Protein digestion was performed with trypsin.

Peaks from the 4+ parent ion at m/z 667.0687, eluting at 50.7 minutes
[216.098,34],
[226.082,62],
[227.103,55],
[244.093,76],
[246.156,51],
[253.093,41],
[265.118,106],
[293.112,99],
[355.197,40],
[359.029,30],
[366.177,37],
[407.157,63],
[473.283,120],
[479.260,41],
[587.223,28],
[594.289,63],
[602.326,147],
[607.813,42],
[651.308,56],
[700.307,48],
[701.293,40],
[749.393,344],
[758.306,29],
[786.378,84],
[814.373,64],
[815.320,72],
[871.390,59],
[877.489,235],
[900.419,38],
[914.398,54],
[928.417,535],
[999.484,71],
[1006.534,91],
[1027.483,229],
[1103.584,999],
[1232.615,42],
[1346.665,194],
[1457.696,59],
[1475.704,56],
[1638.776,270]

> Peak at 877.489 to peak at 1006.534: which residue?
gap=129.045; residue=glutamate (E); residue mass=129.043

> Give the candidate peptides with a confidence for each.
LDIHDGYGGVYENEPEKFENIAR (near certain)

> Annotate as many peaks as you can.
internal EN-CO 216.10; internal EN-H2O 226.08; internal EP 227.10; internal EN 244.09; y2+ 246.16; internal HD 253.09; internal YE-CO 265.12; internal YE 293.11; internal PEK 355.20; internal DIH 366.18; internal YEN 407.16; y4+ 473.28; b4+ 479.26; b5+ 594.29; y5+ 602.33; y10-H2O++ 607.81; b6+ 651.31; y6+ 749.39; a7+ 786.38; b7+ 814.37; b8+ 871.39; y7+ 877.49; a9+ 900.42; b9+ 928.42; a10+ 999.48; y8+ 1006.53; b10+ 1027.48; y9+ 1103.58; y10+ 1232.62; y11+ 1346.67; y12-H2O+ 1457.70; y12+ 1475.70; y13+ 1638.78

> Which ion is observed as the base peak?
Ion: y9+. m/z: 1103.584. Corresponds to the last 9 residues (PEKFENIAR), charge 1+.

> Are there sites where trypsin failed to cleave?
1, C-terminal to K17.

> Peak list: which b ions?
b4, b5, b6, b7, b8, b9 and b10.